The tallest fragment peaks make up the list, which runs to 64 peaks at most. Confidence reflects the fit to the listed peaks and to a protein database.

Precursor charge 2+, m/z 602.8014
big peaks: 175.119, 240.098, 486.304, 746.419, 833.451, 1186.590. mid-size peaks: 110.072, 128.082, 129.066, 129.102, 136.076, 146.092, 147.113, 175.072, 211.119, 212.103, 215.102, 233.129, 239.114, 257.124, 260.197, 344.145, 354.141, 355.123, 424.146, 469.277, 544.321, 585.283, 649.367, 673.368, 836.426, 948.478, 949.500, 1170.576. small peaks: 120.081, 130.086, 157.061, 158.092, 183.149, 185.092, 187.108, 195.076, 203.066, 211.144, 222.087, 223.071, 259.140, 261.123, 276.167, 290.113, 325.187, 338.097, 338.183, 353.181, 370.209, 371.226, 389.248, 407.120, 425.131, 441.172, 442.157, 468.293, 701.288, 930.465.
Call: QQDSPYPLTR
Posterior probability: 0.99
Modified residues: none | Molecular formula: C52H81N15O18 | Calculated mass: 1203.5884 Da | Error: -0.1 ppm | Intensity explained: 57% | Cleavages seen: 8 of 9 | Neutral mass: 1203.588 Da
Peak labels:
- immonium Y, 136.076
- y1-NH3, 158.092
- int. DS-CO, 175.072
- y1, 175.119
- int. PL-CO, 183.149
- int. SP, 185.092
- int. DS, 203.066
- int. PL, 211.144
- int. PY-CO, 233.129
- b2-H2O, 239.114
- b2-NH3, 240.098
- b2, 257.124
- y2-NH3, 259.140
- int. PY, 261.123
- y2, 276.167
- y5 2+, 325.187
- b3-H2O, 354.141
- b3-NH3, 355.123
- y3, 389.248
- b4-H2O, 441.172
- b4-NH3, 442.157
- y4-H2O, 468.293
- y4-NH3, 469.277
- y4, 486.304
- y5, 649.367
- b6-H2O, 701.288
- y6, 746.419
- y7, 833.451
- y8-H2O, 930.465
- y8, 948.478

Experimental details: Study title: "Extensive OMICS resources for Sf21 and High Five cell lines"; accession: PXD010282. Species listed for the study: Spodoptera frugiperda and Trichoplusia ni. Conditions of this sample: strain: Sf21; material: cells; extract: tryptic peptides, high pH reversed-phase prefractionated; method: MaxQuant Andromeda peak list, HCD FTMS. Proteins were proteolysed with trypsin. Fragment m/z values are singly charged equivalents where a charge could be assigned, and as recorded otherwise.